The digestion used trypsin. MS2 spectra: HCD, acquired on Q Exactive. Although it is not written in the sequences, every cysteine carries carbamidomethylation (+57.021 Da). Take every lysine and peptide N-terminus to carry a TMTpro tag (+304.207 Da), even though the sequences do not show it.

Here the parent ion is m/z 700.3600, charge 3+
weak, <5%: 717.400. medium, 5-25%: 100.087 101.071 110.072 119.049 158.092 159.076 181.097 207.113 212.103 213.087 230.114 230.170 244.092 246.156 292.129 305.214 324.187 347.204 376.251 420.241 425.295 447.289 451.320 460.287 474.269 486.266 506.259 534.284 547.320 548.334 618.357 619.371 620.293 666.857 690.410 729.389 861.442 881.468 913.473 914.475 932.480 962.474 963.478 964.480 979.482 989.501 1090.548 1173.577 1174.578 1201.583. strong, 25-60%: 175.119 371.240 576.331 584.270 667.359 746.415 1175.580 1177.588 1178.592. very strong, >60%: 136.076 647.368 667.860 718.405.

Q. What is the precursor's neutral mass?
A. Neutral mass: 2098.058 Da; formula: (m/z − 1.00728) × 3.

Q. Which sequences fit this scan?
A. AAEAAYQTGADQASITAR, confident, 99%

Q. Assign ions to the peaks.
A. 175.119: y1; 246.156: y2; 347.204: y3; 460.287: y4; 547.320: y5; 618.357: y6; 746.415: y7; 861.442: y8; 932.480: y9; 989.501: y10; 1090.548: y11; 376.251: b1; 447.289: b2; 576.331: b3; 647.368: b4; 718.405: b5; 881.468: b6; 158.092: y1-NH3; 729.389: y7-NH3; 914.475: y9-H2O; 1201.583: y12-NH3; 548.334: a3; 619.371: a4; 690.410: a5; 159.076: internal-TG; 212.103: internal-QT-H2O; 230.114: internal-QT; 244.092: internal-DQ; 292.129: internal-YQ; 101.071: immonium Q; 136.076: immonium Y; 305.214: cleaved tag

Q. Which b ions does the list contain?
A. b1, b2, b3, b4, b5 and b6.